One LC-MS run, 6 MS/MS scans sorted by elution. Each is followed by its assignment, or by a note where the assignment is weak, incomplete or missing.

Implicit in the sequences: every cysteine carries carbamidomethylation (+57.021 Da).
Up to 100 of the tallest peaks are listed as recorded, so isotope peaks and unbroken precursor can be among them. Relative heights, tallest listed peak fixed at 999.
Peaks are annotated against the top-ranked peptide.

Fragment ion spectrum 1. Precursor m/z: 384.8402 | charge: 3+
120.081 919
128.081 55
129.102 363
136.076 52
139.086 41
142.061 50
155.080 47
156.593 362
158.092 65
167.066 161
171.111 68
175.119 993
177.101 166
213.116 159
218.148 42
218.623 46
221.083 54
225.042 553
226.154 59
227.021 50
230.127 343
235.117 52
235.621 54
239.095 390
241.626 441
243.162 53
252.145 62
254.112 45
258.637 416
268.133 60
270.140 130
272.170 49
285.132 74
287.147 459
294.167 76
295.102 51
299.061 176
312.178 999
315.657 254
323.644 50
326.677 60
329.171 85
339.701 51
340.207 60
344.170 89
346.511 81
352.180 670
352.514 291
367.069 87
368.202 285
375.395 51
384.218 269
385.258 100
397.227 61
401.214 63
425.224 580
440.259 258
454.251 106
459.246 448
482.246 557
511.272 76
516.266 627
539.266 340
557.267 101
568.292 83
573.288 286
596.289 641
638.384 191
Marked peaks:
y_1 +R: 175.119
y_2 +H: 312.178
y_2++: 156.593
y_3 +F: 459.246
y_3++: 230.127
y_4 +N: 573.288
y_4++: 287.147
y_1-NH3: 158.092
y_2-H2O: 294.167
imm(F): 120.081
Likeliest peptide: SEEFSNFHR
Assignment confidence: probable, 90%
Elemental formula: C50H69N15O17
Source protein: UDP-glucose:glycoprotein glucosyltransferase 1 (UGGT1, Q9NYU2)
Taxon: Homo sapiens
Residues whose order the peaks leave open: S1-S5

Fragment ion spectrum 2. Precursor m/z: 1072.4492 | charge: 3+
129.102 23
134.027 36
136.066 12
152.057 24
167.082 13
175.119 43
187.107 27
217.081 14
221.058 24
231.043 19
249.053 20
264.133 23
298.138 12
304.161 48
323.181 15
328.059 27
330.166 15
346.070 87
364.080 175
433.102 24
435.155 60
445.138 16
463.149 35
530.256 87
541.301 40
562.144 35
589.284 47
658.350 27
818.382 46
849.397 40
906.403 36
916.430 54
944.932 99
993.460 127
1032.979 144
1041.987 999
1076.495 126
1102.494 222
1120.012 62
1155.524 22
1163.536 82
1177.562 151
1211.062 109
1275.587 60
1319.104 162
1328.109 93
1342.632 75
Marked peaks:
y_1 +R: 175.119
y_2 +E: 304.161
y_4 +PE: 530.256
y_5 +K: 658.350
y_6 +C: 818.382
y_9 +PYV: 1177.562
y_9++: 589.284
y_14++: 916.430
y_15++ +G: 944.932
y_16++ +P: 993.460
y_17++ +P: 1041.987
y_17-H2O++: 1032.979
y_18-H3PO4++: 1076.495
y_19-H3PO4++: 1120.012
y_20-H3PO4++: 1163.536
y_23-H3PO4++: 1328.109
int(VS): 187.107
int(SE): 217.081
int(SEL): 330.166
Likeliest peptide: CSDVSELSSS(+79.97)PPGPYHQEPYVCKPEER as its M+1 isotope
Assignment confidence: probable, 85%
Elemental formula: C133H201N36O51PS2
Source protein: 5'-AMP-activated protein kinase subunit beta-1 (PRKAB1, Q9Y478)
Taxon: Homo sapiens
Residues whose order the peaks leave open: C1-S10, P14-E18, P19-V21, P24-E25

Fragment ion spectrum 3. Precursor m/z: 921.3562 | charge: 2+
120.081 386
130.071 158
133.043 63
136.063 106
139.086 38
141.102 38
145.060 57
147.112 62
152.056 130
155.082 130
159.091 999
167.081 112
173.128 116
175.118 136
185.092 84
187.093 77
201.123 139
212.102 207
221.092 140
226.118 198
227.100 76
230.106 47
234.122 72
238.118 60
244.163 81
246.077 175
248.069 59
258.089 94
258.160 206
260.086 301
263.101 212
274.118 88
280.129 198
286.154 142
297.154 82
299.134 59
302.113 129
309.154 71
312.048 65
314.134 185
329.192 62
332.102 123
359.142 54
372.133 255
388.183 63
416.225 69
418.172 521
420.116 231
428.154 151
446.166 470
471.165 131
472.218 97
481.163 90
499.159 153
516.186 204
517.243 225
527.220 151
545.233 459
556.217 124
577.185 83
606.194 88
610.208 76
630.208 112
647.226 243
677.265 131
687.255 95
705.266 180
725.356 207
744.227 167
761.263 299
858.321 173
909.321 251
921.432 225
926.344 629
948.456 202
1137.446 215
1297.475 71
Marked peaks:
y_2 +NF: 280.129
y_8: 926.344
y_10 +PN: 1137.446
y_11 +C: 1297.475
b_2 +SG: 145.060
b_3 +D: 260.086
b_4 +W: 446.166
b_5 +V: 545.233
b_6 +C: 705.266
y_2-NH3: 263.101
y_8-NH3: 909.321
b_4-H2O: 428.154
b_5-H2O: 527.220
b_6-H2O: 687.255
a_4: 418.172
a_5: 517.243
a_6: 677.265
int(NPS): 299.134
int(PNP): 309.154
int(CGN): 332.102
int(CPN): 372.133
int(PSCGN): 516.186
int(PNPSC): 556.217
int(PSCGNM): 647.226
imm(F): 120.081
imm(C(cam)): 133.043
imm(W): 159.091
Likeliest peptide: SGDWVCPNPSCGNMNF
Assignment confidence: probable, 90%
Elemental formula: C76H108N22O26S3
Source protein: TATA-binding protein-associated factor 2N (TAF15, Q92804)
Taxon: Homo sapiens
Residues whose order the peaks leave open: S1-G2, P7-N8, P9-M14, N15-F16

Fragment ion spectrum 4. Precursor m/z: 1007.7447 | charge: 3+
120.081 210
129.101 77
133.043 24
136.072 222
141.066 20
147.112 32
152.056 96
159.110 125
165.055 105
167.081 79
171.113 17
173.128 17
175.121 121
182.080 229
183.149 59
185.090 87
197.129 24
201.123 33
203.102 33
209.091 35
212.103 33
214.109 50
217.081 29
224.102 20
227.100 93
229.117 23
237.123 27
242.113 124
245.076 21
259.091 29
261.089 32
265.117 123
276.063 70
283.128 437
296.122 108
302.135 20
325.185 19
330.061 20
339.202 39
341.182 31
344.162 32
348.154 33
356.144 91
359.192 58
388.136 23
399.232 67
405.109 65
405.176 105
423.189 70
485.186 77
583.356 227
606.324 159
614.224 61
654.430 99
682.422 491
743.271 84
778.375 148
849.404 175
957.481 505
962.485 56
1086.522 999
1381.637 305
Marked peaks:
y_1 +Y: 182.080
y_2 +T: 283.128
b_3 +RLE: 399.232
b_5 +LA: 583.356
b_6 +V: 682.422
b_8 +CD: 957.481
b_9 +E: 1086.522
y_2-H2O: 265.117
y_4-H2O: 423.189
b_12-H3PO4: 1381.637
a_6: 654.430
int(AV): 171.113
int(TT-H2O): 185.090
int(EV-CO): 201.123
int(TT): 203.102
int(EP-H2O): 209.091
int(DE-CO): 217.081
int(EP): 227.100
int(EV): 229.117
int(DE): 245.076
int(EE): 259.091
int(EM): 261.089
int(CD): 276.063
int(EPE): 356.144
int(VGTT): 359.192
int(EEE): 388.136
int(CDE): 405.109
int(EPEE): 485.186
int(PEEEEE): 743.271
imm(C(cam)): 133.043
Likeliest peptide: RLELAVCDEPS(+79.97)EPEEEEEMEVGTTY
Assignment confidence: probable, 90%
Elemental formula: C122H190N29O54PS2
Source protein: DNA mismatch repair protein Msh6 (MSH6, P52701)
Taxon: Homo sapiens
Residues whose order the peaks leave open: R1-E3, L4-A5, C7-D8, P10-T23

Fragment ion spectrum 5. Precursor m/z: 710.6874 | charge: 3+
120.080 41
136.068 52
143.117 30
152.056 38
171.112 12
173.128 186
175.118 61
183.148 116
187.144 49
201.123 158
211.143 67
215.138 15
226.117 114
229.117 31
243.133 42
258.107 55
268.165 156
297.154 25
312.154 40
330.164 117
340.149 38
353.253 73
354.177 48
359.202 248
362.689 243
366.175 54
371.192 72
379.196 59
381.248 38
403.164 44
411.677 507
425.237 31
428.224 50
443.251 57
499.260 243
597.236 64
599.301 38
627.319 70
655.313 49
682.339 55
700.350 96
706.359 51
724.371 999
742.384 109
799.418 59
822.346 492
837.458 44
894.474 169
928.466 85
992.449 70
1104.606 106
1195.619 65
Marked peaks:
y_1 +R: 175.118
y_3 +PS: 359.202
y_5 +AS(+79.97): 597.236
y_7 +PQ: 822.346
y_7++: 411.677
y_9 +GL: 992.449
b_2 +SL: 201.123
b_3 +E: 330.164
b_4 +L: 443.251
b_6 +QE: 700.350
b_7 +V: 799.418
b_8 +E: 928.466
b_11 +PLG: 1195.619
y_4-H3PO4: 428.224
y_5-H3PO4: 499.260
y_6-H3PO4: 627.319
y_7-H3PO4: 724.371
y_7-H3PO4++: 362.689
y_7-NH3++: 403.164
y_8-H3PO4: 837.458
y_9-H3PO4: 894.474
y_11-H3PO4: 1104.606
b_3-H2O: 312.154
b_4-H2O: 425.237
b_6-H2O: 682.339
a_2: 173.128
int(LG-CO): 143.117
int(LG): 171.112
int(PL-CO): 183.148
int(PL): 211.143
int(LE-CO): 215.138
int(PQ): 226.117
int(EV): 229.117
int(LE): 243.133
int(QE): 258.107
int(PLG): 268.165
int(PQA): 297.154
int(ELQ): 371.192
int(PLGL): 381.248
Likeliest peptide: SLELQEVEPLGLPQAS(+79.97)PSR
Assignment confidence: secure, 99%
Elemental formula: C89H149N24O34P
Source protein: Enhancer of mRNA-decapping protein 4 (EDC4, Q6P2E9)
Taxon: Homo sapiens
Residues whose order the peaks leave open: S1-L2, Q5-E6, P9-L10, P13-Q14, A15-S16, P17-S18

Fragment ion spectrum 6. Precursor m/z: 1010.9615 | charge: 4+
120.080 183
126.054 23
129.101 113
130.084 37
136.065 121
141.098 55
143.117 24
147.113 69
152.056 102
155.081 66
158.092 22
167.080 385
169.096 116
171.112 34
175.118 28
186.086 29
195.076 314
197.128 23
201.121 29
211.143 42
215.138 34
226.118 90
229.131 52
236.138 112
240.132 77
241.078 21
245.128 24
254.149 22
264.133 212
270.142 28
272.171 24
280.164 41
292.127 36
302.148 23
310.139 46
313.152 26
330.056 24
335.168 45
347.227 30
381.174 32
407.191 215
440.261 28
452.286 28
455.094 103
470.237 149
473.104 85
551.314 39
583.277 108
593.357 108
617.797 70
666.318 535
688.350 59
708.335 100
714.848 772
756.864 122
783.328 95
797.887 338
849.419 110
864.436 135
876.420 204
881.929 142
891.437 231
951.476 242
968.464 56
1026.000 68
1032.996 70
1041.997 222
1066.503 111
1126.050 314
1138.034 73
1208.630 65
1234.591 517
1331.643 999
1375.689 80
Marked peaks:
y_1 +K: 147.113
y_3 +SL: 347.227
y_5 +GF: 551.314
y_8 +PSE: 864.436
y_9 +S: 951.476
y_10 +D: 1066.503
y_12 +PA: 1234.591
y_12++: 617.797
y_13 +P: 1331.643
y_13++: 666.318
y_14++ +P: 714.848
b_2 +SL: 201.121
y_1-H2O: 129.101
y_1-NH3: 130.084
y_16-H3PO4++: 797.887
y_18-H3PO4++: 881.929
b_3-H3PO4: 270.142
b_6-H3PO4: 593.357
b_13-H3PO4: 1375.689
b_13-H3PO4++: 688.350
b_17-H3PO4++: 891.437
b_19-H3PO4++: 968.464
b_20-H3PO4++: 1041.997
b_22-H3PO4++: 1126.050
int(PG): 155.081
int(PA): 169.096
int(PI): 211.143
int(FP): 245.128
int(GFS): 292.127
int(PGF): 302.148
int(PPD): 310.139
int(PPAD): 381.174
int(PPPD): 407.191
int(PGFPA): 470.237
imm(F): 120.080
Likeliest peptide: SLS(+79.97)PILPGRHS(+79.97)PAPPPDPGFPAPS(+79.97)PPPADSPSEGFSLK
Assignment confidence: favoured, 80%

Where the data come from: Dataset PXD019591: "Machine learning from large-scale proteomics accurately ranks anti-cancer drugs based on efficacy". Organism(s): Homo sapiens. Conditions of this sample: material: cancer cell line. enzyme=trypsin. Tandem mass spectra were obtained on Q Exactive Plus.